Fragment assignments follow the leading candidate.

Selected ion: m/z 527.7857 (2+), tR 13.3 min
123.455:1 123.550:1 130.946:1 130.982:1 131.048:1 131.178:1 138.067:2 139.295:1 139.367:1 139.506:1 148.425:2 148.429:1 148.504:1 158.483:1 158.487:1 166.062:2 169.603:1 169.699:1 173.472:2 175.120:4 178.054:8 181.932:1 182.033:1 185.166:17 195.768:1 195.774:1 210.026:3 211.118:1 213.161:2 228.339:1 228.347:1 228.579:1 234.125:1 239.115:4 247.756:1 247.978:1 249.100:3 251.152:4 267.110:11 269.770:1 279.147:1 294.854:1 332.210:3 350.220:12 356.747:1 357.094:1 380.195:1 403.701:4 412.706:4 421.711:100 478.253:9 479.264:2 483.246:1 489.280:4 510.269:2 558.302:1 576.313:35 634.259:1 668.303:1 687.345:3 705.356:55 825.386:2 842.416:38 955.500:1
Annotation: 175.120 y1+ | 489.280 y4+ | 576.313 y5+ | 705.356 y6+ | 842.416 y7+ | 421.711 y7++ | 955.500 y8+ | 478.253 y8++ | 213.161 b2+ | 350.220 b3+ | 479.264 b4+ | 558.302 y5-H2O+ | 687.345 y6-H2O+ | 825.386 y7-NH3+ | 412.706 y7-H2O++ | 332.210 b3-H2O+ | 185.166 a2+ | 239.115 int HE-CO | 249.100 int HE-H2O | 251.152 int IH | 267.110 int HE | 380.195 int IHE
Best hit: VIHESSNLR (0.99)
Formula: C44H75N15O15
Error: +0.1 ppm
Intensity explained: 82%
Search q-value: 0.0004
Observed mass: 1053.557 Da
Residues the ladder does not order: S6-L8

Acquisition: The sample is from Candidatus Kuenenia stuttgartensis. Protein digestion was performed with trypsin. The instrument was Orbitrap Fusion, and the fragmentation method was HCD.